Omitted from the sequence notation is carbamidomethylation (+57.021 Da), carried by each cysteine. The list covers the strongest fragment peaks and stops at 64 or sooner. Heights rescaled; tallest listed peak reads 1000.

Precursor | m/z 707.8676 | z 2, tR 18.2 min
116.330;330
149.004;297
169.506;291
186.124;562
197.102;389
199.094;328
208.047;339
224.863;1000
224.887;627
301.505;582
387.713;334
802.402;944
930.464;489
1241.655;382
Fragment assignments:
* 802.402 = y8
* 186.124 = b2
* 930.464 = y10
What it could be:
1) GKVAEGAPTAEGTAR (low)
Observed mass: 1413.721 Da

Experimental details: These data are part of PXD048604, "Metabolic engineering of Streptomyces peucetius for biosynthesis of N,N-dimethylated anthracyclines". Sampled organism(s): Streptomyces peucetius subsp. caesius. Enzyme used for proteolysis: trypsin. The instrument was Q Exactive HF, and the fragmentation method was HCD.